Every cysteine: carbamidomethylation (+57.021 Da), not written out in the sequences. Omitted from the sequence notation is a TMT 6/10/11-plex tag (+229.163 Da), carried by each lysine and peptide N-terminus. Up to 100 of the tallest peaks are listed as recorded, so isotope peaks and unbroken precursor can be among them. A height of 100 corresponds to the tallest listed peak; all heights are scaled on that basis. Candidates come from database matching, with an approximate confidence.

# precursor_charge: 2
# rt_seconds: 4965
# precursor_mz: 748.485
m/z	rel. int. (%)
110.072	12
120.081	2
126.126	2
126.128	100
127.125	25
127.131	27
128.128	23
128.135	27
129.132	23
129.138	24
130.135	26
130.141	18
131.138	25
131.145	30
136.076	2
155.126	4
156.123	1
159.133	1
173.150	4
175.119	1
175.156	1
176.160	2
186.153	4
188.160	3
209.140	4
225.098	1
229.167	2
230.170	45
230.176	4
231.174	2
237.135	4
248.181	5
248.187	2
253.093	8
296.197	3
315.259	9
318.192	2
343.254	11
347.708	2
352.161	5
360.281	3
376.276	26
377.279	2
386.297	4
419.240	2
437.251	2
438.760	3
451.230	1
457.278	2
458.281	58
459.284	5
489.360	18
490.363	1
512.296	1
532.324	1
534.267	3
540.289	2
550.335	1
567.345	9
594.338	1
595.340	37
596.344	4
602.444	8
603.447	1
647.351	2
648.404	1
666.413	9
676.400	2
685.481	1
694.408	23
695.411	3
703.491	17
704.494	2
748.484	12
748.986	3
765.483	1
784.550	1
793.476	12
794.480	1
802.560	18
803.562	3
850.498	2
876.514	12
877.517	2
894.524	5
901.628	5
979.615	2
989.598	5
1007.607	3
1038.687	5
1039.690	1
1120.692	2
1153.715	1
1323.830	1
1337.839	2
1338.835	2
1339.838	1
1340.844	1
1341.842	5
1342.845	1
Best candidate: LDHVVTIIK (99%)
Modified residues: only the fixed ones | Share of listed intensity explained: 90% | Bonds covered: 8 of 8 | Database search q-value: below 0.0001 | From protein: Protein arginine N-methyltransferase 1 (PRMT1, Q99873) | Location: 135-143 | Order not shown by the fragments: none
What each peak is: {"376.276": "y1+", "489.360": "y2+", "602.444": "y3+", "703.491": "y4+", "802.560": "y5+", "901.628": "y6+", "1038.687": "y7+", "1153.715": "y8+", "343.254": "b1+", "458.281": "b2+", "595.340": "b3+", "694.408": "b4+", "347.708": "b4++", "793.476": "b5+", "894.524": "b6+", "1007.607": "b7+", "1120.692": "b8+", "685.481": "y4-H2O+", "784.550": "y5-H2O+", "676.400": "b4-H2O+", "876.514": "b6-H2O+", "438.760": "b6-H2O++", "989.598": "b7-H2O+", "315.259": "a1+", "567.345": "a3+", "666.413": "a4+", "765.483": "a5+", "979.615": "a7+", "748.484": "p++", "209.140": "int. HV-CO", "225.098": "int. DH-CO", "237.135": "int. HV", "253.093": "int. DH", "352.161": "int. DHV", "437.251": "int. HVVT", "451.230": "int. DHVV", "110.072": "immonium H", "230.170": "cleaved tag", "126.126": "reporter", "126.128": "reporter", "127.125": "reporter", "127.131": "reporter", "128.128": "reporter", "128.135": "reporter", "129.132": "reporter", "129.138": "reporter", "130.135": "reporter", "130.141": "reporter", "131.138": "reporter", "131.145": "reporter", "231.174": "cleaved tag iso1", "377.279": "y1+ iso1", "459.284": "b2+ iso1", "490.363": "y2+ iso1", "596.344": "b3+ iso1", "603.447": "y3+ iso1", "695.411": "b4+ iso1", "704.494": "y4+ iso1", "748.986": "p++ iso1", "794.480": "b5+ iso1", "803.562": "y5+ iso1", "877.517": "b6-H2O+ iso1", "1039.690": "y7+ iso1"}

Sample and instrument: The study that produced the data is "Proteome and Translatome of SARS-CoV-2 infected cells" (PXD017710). organism=Homo sapiens. Cleavage enzyme: trypsin. Measured on Q Exactive HF (HCD).